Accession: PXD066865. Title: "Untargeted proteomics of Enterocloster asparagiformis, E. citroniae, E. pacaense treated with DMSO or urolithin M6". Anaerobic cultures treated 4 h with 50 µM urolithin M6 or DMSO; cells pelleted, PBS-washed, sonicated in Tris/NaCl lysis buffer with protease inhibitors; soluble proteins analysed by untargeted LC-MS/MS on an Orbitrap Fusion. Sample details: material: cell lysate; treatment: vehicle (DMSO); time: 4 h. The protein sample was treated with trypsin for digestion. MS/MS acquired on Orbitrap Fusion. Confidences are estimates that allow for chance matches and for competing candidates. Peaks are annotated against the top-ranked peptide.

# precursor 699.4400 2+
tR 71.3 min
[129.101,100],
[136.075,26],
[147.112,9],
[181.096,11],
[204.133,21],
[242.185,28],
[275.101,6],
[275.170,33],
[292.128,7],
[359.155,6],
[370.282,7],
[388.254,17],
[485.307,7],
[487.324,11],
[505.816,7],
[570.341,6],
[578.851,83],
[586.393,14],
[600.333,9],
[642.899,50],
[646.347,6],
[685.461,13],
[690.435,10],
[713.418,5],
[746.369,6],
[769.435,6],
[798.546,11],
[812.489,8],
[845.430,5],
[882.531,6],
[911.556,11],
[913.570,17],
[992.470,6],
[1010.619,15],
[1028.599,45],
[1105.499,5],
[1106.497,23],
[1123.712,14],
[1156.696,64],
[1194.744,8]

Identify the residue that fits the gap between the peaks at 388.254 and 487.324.
The interval measures 99.070 and matches valine (V), residue mass 99.068.

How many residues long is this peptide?
13 amino acid residues.

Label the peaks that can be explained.
129.10 y1-H2O, 147.11 y1, 204.13 y2, 242.19 b2, 275.17 y3, 359.16 internal-KDD, 370.28 b3, 388.25 y4, 485.31 b4, 487.32 y5, 505.82 b9++, 570.34 y11-NH3++, 578.85 y11++, 586.39 y6, 600.33 b5, 642.90 y12++, 685.46 y7, 690.44 precursor-H2O++, 713.42 b6, 798.55 y8, 812.49 b7, 911.56 b8, 913.57 y9, 1010.62 b9, 1028.60 y10, 1123.71 b10, 1156.70 y11, 1194.74 b11

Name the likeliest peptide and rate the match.
IKKDDLVVVIAGK
ID confidence: 0.99

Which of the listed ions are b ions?
b2, b3, b4, b5, b6, b7, b8, b9, b10 and b11.

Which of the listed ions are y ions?
y1, y2, y3, y4, y5, y6, y7, y8, y9, y10, y11 and y12.

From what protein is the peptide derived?
Large ribosomal subunit protein uL24 (rplX, A0A3E2V8I0, Enterocloster citroniae), residues 4 to 16 (other genes whose proteins hold it: 2).